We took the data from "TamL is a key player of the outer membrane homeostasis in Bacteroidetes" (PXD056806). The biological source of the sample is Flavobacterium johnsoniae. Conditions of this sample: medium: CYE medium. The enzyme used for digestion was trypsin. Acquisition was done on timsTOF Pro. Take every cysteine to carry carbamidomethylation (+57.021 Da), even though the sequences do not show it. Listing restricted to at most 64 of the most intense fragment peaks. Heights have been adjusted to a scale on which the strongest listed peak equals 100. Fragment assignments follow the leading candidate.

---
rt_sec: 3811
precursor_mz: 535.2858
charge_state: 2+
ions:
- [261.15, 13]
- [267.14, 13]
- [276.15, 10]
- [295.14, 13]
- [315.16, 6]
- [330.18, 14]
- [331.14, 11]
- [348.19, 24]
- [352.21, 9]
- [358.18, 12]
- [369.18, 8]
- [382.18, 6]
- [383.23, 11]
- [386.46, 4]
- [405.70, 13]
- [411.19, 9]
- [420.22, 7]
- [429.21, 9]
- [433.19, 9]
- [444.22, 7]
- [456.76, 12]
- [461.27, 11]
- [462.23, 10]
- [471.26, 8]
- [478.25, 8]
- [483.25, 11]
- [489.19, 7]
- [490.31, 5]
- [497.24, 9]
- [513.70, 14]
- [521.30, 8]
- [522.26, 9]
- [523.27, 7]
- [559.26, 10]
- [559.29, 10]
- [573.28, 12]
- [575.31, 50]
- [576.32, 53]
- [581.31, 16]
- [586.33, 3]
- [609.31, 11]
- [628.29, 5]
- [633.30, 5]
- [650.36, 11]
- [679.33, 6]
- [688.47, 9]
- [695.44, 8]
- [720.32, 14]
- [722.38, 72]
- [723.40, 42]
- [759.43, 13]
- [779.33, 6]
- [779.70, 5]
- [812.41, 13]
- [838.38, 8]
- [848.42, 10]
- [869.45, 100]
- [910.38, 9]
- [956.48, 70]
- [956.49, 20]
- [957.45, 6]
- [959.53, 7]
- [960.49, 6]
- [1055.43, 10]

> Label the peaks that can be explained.
869.45 y(8); 722.38 b(7); 956.48 y(9); 575.31 y(6); 348.19 b(3); 330.18 b(3)-18; 261.15 y(2); 461.27 y(4); 609.31 b(6); 315.16 internal-ISN; 382.18 internal-SFF

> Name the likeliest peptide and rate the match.
LSFFGGISNK
ID confidence: 99%

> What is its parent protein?
Uncharacterized protein (Fjoh_0344, A5FN39), residues 56 to 65.

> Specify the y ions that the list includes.
y2, y4, y6, y8 and y9.

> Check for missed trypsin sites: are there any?
The peptide contains none.

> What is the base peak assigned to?
The peak at m/z 869.45 is assigned to y(8), which represents the last 8 residues (FFGGISNK), charge 1+.